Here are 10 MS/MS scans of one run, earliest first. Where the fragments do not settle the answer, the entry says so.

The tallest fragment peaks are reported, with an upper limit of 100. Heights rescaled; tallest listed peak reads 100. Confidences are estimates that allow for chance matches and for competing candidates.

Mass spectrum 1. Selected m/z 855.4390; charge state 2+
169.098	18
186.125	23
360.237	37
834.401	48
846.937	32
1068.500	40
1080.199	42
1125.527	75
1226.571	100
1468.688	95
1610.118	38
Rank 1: IKELTYQTEEDRK(+57.02)
Probability correct: 35%
Ion assignments:
m/z 1226.571: y9
m/z 1468.688: y11
m/z 1125.527: y8
m/z 834.401: y6
m/z 360.237: y2
m/z 846.937: precursor-17^2
m/z 186.125: y1-18

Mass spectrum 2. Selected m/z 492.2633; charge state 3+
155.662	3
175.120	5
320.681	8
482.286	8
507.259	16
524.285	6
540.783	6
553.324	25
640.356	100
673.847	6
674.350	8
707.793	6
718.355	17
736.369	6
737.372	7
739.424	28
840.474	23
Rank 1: KGSSFQTVSALH(+57.02)R
Probability correct: 75%
Ion assignments:
m/z 640.356: y5
m/z 739.424: y6
m/z 553.324: y4
m/z 840.474: y7
m/z 718.355: b7-18
m/z 507.259: b5
m/z 674.350: y12^2+i
m/z 320.681: y5^2
m/z 482.286: y3
m/z 673.847: y12^2
m/z 736.369: b7
m/z 175.120: y1

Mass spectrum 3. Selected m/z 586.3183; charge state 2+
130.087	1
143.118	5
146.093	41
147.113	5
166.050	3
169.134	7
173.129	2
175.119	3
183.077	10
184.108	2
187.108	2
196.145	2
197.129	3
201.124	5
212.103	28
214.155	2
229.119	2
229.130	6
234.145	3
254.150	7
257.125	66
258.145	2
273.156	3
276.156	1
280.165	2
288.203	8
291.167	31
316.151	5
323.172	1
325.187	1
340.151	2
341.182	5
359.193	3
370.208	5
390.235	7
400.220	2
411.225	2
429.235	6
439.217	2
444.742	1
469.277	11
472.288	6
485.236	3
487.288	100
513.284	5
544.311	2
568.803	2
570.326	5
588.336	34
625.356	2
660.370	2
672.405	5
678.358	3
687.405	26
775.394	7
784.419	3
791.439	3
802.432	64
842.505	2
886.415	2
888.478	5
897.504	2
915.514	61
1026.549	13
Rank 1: (+57.02)-AQIDVTPVGSK
Probability correct: 75%
Ion assignments:
m/z 487.288: y5
m/z 257.125: b2
m/z 802.432: y8
m/z 915.514: y9
m/z 588.336: y6
m/z 291.167: y3
m/z 687.405: y7
m/z 1026.549: y10-17
m/z 469.277: y5-18
m/z 390.235: y4
m/z 169.134: int PV-28
m/z 254.150: int PVG
m/z 229.130: a2
m/z 429.235: int IDVT
m/z 513.284: y10-18^2
m/z 316.151: int DVT
m/z 370.208: b3
m/z 147.113: y1
m/z 201.124: int VT
m/z 341.182: int PVGS
m/z 570.326: y6-18
m/z 784.419: y8-18
m/z 485.236: b4
m/z 197.129: int PV
m/z 273.156: y3-18
m/z 234.145: y2
m/z 173.129: int VT-28
m/z 229.119: int ID
m/z 897.504: y9-18
m/z 130.087: y1-17

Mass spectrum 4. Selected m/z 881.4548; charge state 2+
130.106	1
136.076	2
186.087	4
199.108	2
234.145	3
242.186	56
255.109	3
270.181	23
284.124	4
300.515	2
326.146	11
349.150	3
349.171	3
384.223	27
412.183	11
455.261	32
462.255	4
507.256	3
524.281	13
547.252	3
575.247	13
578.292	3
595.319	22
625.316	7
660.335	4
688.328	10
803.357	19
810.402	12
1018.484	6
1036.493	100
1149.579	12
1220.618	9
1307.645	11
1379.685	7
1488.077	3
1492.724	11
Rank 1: (+57.02)-VLNASAIPEGQYIDSK
Probability correct: 70%
Ion assignments:
m/z 1036.493: y9
m/z 242.186: a2
m/z 455.261: b4
m/z 384.223: b3
m/z 270.181: b2
m/z 595.319: b6-18
m/z 575.247: int PEGQY
m/z 524.281: b5-18
m/z 1149.579: y10
m/z 810.402: y7
m/z 1492.724: y14
m/z 412.183: int PEGQ
m/z 1307.645: y12
m/z 688.328: int PEGQYI
m/z 1220.618: y11
m/z 625.316: y5
m/z 1018.484: y9-18
m/z 284.124: int PEG
m/z 186.087: int NA
m/z 462.255: y4
m/z 234.145: y2
m/z 349.171: y3
m/z 349.150: int GQY
m/z 136.076: Y immonium

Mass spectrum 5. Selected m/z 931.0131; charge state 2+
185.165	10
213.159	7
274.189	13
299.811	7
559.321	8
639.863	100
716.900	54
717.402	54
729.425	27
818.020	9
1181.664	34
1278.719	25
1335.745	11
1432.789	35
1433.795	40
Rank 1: VLDTPGPPQNLAVK(+27.99)EVR
Probability correct: 90%
Ion assignments:
m/z 639.863: y11^2
m/z 717.402: y13^2+i
m/z 716.900: y13^2
m/z 1433.795: y13+i
m/z 1432.789: y13
m/z 1181.664: y10
m/z 729.425: y6
m/z 1278.719: y11
m/z 274.189: y2
m/z 1335.745: y12
m/z 185.165: a2
m/z 559.321: y4
m/z 213.159: b2

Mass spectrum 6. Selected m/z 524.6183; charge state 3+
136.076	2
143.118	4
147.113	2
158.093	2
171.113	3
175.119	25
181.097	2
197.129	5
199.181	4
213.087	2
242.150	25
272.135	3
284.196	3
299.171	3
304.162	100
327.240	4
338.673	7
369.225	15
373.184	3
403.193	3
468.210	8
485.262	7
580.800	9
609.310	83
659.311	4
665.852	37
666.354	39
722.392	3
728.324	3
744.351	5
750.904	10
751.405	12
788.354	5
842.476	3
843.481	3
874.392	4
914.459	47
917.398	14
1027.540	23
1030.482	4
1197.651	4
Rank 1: LGAIAKDPK(+27.99)SETGTR
Probability correct: 20%
Other possibilities: LGAIAK(+27.99)DPKSETGTR (confidence 10%)
The doubt is over which residue is modified.
Ion assignments under the best match:
m/z 609.310: y11^2
m/z 666.354: y12^2+i
m/z 665.852: y12^2
m/z 242.150: b3
m/z 175.119: y1
m/z 143.118: a2
m/z 171.113: b2
m/z 158.093: y1-17

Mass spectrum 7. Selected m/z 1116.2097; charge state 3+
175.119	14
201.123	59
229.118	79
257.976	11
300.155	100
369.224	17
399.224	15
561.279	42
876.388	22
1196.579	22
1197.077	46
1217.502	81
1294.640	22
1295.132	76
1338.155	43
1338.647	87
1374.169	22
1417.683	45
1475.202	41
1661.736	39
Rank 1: unknown

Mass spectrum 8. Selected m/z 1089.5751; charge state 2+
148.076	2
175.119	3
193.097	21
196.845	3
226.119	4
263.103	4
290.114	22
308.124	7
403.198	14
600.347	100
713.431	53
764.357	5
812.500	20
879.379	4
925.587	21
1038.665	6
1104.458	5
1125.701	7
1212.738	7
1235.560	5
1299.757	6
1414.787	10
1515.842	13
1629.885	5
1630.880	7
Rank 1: (+57.02)-YSIQNTDSSSLLVIPQVTR
Probability correct: 70%
Ion assignments:
m/z 600.347: y5
m/z 713.431: y6
m/z 290.114: b2-18
m/z 193.097: a1
m/z 925.587: y8
m/z 812.500: y7
m/z 403.198: b3-18
m/z 1515.842: y14
m/z 1414.787: y13
m/z 308.124: b2
m/z 1125.701: y10
m/z 1630.880: y15+i
m/z 1212.738: y11
m/z 1299.757: y12
m/z 1038.665: y9
m/z 1235.560: b11-18
m/z 1629.885: y15
m/z 764.357: b6
m/z 879.379: b7
m/z 226.119: int PQ
m/z 175.119: y1

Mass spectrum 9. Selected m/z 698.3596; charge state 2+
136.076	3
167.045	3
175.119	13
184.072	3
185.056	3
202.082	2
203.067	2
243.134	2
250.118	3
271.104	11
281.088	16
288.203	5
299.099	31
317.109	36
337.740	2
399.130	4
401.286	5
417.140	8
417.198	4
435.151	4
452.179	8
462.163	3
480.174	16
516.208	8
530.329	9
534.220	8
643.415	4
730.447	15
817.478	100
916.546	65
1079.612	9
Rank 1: (+27.99)-SSNYVSSLEILR
Probability correct: 80%
Ion assignments:
m/z 817.478: y7
m/z 916.546: y8
m/z 317.109: b3
m/z 299.099: b3-18
m/z 480.174: b4
m/z 730.447: y6
m/z 175.119: y1
m/z 530.329: y4
m/z 1079.612: y9
m/z 452.179: a4
m/z 401.286: y3
m/z 288.203: y2
m/z 643.415: y5
m/z 417.198: int SSLE
m/z 184.072: int SN-18
m/z 462.163: b4-18
m/z 136.076: Y immonium
m/z 185.056: b2-18
m/z 203.067: b2
m/z 202.082: int SN
m/z 243.134: int LE

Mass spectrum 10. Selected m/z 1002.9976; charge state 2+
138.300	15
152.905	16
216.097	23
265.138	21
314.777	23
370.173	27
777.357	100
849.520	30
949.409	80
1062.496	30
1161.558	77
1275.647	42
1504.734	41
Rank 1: TNATITELVIGN(+0.98)EYYFR
Probability correct: 90%
Ion assignments:
m/z 777.357: y5
m/z 949.409: y7
m/z 1161.558: y9
m/z 1504.734: y12
m/z 1062.496: y8
m/z 370.173: b4-18
m/z 216.097: b2

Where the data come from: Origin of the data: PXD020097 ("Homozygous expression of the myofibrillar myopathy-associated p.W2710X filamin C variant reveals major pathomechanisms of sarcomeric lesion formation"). Sample: Mus musculus. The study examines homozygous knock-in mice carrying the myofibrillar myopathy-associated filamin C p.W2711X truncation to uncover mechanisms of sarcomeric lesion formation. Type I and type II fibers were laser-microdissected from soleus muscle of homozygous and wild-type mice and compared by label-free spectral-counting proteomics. Sample details: material: soleus muscle fiber sarcoplasm, laser-microdissected; extract: tryptic digest. For digestion, trypsin was used. MS used: Q Exactive.